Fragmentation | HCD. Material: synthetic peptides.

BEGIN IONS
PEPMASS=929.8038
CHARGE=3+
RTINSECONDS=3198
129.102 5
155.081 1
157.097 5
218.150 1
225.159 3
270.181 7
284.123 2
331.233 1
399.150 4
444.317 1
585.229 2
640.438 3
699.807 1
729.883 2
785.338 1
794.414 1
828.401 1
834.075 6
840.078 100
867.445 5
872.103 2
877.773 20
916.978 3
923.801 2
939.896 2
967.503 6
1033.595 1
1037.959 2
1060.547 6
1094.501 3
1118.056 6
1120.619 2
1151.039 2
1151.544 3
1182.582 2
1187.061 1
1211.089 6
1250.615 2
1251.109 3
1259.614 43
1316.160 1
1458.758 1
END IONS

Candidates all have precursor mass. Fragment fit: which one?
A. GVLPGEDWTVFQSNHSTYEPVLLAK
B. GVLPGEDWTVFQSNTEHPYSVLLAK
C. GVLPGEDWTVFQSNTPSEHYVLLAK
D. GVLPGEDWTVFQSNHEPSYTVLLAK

Candidate A.

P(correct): 99%
Ion assignments:
218.150,y2
331.233,y3
444.317,y4
640.438,y6
1033.595,y9
1120.619,y10
1458.758,y13
729.883,y13^2+
867.445,y15^2+
916.978,y16^2+
967.503,y17^2+
1060.547,y18^2+
1118.056,y19^2+
1182.582,y20^2+
1211.089,y21^2+
1259.614,y22^2+
840.078,y22^3+
1316.160,y23^2+
877.773,y23^3+
157.097,b2
270.181,b3
1250.615,y22-H2O^2+
1251.109,y22-NH3^2+
129.102,a2
923.801,precursor-H2O^3+
155.081,int(PG)
284.123,int(PGE)
399.150,int(PGED)
585.229,int(PGEDW)